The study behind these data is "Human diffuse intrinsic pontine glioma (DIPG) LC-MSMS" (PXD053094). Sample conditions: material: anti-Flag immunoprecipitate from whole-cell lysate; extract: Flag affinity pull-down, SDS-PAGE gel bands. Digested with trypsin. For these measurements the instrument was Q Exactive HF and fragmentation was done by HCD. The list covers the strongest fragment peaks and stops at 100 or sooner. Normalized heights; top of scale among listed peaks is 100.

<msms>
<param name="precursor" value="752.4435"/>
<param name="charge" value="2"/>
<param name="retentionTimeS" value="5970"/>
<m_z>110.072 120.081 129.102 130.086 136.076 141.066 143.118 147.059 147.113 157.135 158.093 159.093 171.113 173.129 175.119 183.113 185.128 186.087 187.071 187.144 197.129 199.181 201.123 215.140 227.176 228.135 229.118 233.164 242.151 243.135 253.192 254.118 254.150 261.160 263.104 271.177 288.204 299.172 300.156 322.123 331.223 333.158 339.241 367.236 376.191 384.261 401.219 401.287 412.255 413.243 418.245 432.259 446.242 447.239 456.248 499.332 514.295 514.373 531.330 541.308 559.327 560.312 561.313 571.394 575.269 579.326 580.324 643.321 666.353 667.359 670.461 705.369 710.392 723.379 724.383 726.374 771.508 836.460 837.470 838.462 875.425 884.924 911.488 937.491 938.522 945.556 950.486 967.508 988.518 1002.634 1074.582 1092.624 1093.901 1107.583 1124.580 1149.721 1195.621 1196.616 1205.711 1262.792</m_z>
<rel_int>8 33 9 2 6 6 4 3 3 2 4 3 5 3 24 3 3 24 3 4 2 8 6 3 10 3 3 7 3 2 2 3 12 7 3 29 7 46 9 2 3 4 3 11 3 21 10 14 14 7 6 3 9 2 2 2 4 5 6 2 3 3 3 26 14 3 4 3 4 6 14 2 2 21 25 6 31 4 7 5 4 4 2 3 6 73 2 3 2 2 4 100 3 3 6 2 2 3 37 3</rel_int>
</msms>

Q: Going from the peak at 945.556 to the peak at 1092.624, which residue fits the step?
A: The separation is 147.068, consistent with phenylalanine (F) at residue mass 147.068.

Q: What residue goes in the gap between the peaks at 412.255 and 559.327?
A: For a gap of 147.072, the match is phenylalanine (F), with residue mass 147.068.

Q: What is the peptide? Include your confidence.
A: GGALLFC(+71.04)TVGILLR [90%]

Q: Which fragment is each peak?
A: 120.081 Imm-F | 143.118 int. GI-CO | 157.135 int. AL-CO | 158.093 a3 | 171.113 int. GI | 173.129 int. TV-CO | 175.119 y1 | 183.113 int. TV-H2O | 185.128 int. AL | 186.087 b3 | 199.181 int. LL-CO | 201.123 int. TV | 227.176 int. LL | 233.164 int. LF-CO | 242.151 int. GAL | 261.160 int. LF | 271.177 y2-NH3 | 288.204 y2 | 299.172 b4 | 322.123 int. FC(+71.04) | 384.261 y3-NH3 | 401.287 y3 | 412.255 b5 | 514.373 y4 | 531.330 a6 | 541.308 b6-H2O | 559.327 b6 | 571.394 y5 | 670.461 y6 | 771.508 y7 | 945.556 y8 | 1092.624 y9 | 1205.711 y10

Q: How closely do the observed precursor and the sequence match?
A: With a calculated m/z of 752.4394, the error comes to +5.4 ppm.

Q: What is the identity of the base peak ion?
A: The signal at m/z 1092.624 is annotated y9: the last 9 residues (FCTVGILLR), charge 1+.